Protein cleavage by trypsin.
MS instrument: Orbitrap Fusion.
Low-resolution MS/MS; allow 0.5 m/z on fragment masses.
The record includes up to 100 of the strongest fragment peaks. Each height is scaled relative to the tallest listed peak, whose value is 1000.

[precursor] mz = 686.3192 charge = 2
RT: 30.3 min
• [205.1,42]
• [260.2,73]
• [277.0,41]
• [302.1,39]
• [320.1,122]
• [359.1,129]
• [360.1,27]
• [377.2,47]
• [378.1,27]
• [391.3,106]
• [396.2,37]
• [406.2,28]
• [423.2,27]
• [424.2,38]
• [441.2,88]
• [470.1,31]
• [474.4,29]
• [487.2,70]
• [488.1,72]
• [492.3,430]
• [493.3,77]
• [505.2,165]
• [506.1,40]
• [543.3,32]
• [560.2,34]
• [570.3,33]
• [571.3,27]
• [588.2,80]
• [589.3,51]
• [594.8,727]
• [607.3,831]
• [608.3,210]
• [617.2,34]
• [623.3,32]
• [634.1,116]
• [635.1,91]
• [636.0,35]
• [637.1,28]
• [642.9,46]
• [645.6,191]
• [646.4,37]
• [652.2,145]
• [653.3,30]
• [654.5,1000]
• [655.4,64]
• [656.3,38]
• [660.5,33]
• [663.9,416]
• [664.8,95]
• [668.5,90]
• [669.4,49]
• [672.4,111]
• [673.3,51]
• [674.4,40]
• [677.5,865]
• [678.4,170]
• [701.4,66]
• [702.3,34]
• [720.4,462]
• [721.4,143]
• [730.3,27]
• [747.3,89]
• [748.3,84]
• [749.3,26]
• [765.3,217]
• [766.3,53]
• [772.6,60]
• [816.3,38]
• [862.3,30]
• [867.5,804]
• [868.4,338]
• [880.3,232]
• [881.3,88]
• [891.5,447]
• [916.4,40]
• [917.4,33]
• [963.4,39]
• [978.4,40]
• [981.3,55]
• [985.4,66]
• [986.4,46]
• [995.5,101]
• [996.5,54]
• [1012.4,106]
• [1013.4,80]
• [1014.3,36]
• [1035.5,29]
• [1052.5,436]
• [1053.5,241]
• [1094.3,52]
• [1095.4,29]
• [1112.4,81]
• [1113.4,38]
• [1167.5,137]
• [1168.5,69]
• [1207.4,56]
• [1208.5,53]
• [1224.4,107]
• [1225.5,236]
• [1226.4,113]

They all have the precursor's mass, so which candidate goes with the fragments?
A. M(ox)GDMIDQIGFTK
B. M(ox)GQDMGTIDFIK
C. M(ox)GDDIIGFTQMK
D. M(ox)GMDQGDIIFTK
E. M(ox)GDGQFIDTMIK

It's E: M(ox)GDGQFIDTMIK. Matched b and y ions: 6 for A, 8 for B, 9 for C, 5 for D and 20 for E.

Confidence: 99%
Peaks accounted for: p-H2O 2+ 677.5, y5 607.3, y7 867.5, y6 720.4, y9 1052.5, y4 492.3, y7 isotope 868.4, y9 isotope 1053.5, b11 1225.5, b8 880.3, b7 765.3, y5 isotope 608.3, b5 505.2, b6 652.2, y6 isotope 721.4, y10 1167.5, b4-H2O 359.1, b3 320.1, b11 isotope 1226.4, y3 391.3, y8 995.5, b7-H2O 747.3, b8 isotope 881.3, b10 1112.4, y4 isotope 493.3, y2 260.2, b5-NH3 488.1, b5-H2O 487.2, y10 isotope 1168.5, b9 981.3, y8 isotope 996.5, b7 isotope 766.3, b10-H2O 1094.3, b4 377.2, b2 205.1, b5 isotope 506.1, b9-H2O 963.4, b3-H2O 302.1, b10 isotope 1113.4, b8-H2O 862.3, b6 isotope 653.3, y9-NH3 1035.5, b4-H2O isotope 360.1